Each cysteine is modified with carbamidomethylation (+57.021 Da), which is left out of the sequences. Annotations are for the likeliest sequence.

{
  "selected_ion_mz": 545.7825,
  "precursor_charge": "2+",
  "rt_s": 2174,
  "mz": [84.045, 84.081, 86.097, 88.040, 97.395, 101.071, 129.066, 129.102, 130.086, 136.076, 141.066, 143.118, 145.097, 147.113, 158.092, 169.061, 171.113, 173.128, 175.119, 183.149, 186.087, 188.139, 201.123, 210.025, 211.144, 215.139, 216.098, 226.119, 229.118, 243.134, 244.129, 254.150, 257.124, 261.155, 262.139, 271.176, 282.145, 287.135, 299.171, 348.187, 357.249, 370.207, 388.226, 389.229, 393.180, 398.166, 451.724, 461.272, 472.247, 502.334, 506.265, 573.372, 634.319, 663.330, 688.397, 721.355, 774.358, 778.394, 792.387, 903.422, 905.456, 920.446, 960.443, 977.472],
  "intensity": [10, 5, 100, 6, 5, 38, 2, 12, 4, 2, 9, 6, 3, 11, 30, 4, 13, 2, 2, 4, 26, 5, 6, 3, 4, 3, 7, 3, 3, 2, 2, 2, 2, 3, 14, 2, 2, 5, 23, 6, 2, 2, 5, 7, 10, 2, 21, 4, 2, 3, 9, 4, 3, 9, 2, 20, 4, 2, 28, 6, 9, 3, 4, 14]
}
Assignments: 147.113 y1 +K, 262.139 y2 +D, 393.180 y3 +M, 506.265 y4 +L, 634.319 y5 +Q, 721.355 y6 +S, 792.387 y7 +A, 920.446 y8 +Q, 977.472 y9 +G, 171.113 b2 +LG, 299.171 b3 +Q, 370.207 b4 +A, 129.102 y1-H2O, 130.086 y1-NH3, 244.129 y2-H2O, 903.422 y8-NH3, 451.724 y8-H2O^2, 960.443 y9-NH3, 282.145 b3-NH3, 143.118 a2, 271.176 a3, 158.092 internal-GQ-CO, 186.087 internal-GQ, 216.098 internal-SQ, 257.124 internal-GQA, 287.135 internal-QAS, 84.045 imm Q-NH3, 84.081 imm K-NH3, 86.097 imm L/I, 88.040 imm D, 101.071 imm Q
Likeliest peptide: LGQASQLMDK, 99%
Calculated mass: 1089.5488 Da; Precursor mass error: +1.5 ppm; Intensity explained: 77%; Bond coverage: 9 of 9; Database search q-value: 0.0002; Observed mass: 1089.550 Da; Residues the ladder does not order: none

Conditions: Origin (species): Porites lobata. Experimental condition: material: coral fragment; extract: host S9 post-mitochondrial protein fraction, tryptic digest. Protease used: trypsin. The peptide ions were fragmented by HCD; the mass spectrometer was Q Exactive.